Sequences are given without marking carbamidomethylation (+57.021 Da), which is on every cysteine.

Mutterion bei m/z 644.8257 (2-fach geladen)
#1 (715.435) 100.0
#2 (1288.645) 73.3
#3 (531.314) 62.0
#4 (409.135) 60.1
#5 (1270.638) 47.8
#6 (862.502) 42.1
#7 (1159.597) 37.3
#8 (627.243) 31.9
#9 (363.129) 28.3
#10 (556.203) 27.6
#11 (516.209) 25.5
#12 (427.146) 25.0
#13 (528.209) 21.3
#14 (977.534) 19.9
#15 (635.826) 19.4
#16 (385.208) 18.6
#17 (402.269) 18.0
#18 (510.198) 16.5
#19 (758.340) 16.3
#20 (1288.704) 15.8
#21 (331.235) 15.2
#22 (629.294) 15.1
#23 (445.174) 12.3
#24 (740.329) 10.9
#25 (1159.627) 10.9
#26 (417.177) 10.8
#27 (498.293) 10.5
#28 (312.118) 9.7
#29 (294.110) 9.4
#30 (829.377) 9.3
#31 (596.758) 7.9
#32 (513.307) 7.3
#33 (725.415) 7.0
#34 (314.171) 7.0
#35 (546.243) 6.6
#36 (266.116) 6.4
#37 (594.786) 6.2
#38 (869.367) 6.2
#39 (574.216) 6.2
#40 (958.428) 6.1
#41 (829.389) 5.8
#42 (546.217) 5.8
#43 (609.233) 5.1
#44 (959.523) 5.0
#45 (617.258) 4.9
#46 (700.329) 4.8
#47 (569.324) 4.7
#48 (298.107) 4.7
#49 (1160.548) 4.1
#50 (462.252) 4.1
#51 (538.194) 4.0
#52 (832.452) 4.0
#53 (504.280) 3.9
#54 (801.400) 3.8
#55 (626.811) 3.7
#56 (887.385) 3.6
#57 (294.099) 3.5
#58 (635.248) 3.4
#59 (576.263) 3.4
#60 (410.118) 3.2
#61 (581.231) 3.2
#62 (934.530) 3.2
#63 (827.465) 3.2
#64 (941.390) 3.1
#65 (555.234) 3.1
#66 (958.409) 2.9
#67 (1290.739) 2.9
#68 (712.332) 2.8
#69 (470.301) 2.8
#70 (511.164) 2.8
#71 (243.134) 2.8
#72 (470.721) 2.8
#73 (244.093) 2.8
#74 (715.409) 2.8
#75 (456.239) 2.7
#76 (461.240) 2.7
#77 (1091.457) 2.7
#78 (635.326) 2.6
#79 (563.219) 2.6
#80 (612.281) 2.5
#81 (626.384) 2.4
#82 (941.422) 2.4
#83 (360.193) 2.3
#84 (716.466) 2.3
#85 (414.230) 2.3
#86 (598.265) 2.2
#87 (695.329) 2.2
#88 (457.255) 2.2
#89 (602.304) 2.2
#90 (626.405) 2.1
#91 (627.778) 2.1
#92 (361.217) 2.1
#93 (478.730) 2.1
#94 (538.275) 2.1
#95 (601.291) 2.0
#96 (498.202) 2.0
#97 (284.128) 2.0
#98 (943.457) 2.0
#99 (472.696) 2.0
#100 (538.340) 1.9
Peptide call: EQ[-17.0265]ADFAIEALAK
Confidence in the match: speculative, 35%
Also possible: EQ[-17.0265]ADFALEALAK - speculative, 35%
The I/L forms fit the peaks equally well.
Measured neutral mass: 1287.637 Da
Peak assignments (best match): y7 715.435, precursor 1288.645, y5 531.314, b4-H2O 409.135, y8 862.502, y11 1159.597, b6-H2O 627.243, b5-H2O 556.203, b4 427.146, y9 977.534, precursor-H2O++ 635.826, int(AIEA) 385.208, y4 402.269, b7 758.340, y3 331.235, int(Q[-17.0265]ADF) 445.174, b7-H2O 740.329, b3 312.118, b3-H2O 294.110, y5-H2O 513.307, int(AIE) 314.171, b8-H2O 869.367, b5 574.216, a5 546.217, y9-H2O 959.523, b8 887.385, b4-NH3 410.118, b9-NH3 941.390, b9 958.409, int(IE) 243.134, int(FAIE) 461.240, y6-H2O 626.384, a3 284.128

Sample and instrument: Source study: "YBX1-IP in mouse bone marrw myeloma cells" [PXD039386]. Organism(s): Mus musculus. Experimental condition: material: bone marrow myeloma cells; treatment: immunoprecipitation with anti-YBX1 antibody; extract: YBX1 immunoprecipitate, in-gel trypsin digest. Cleaved with trypsin. Instrument and fragmentation method: Q Exactive HF, CID.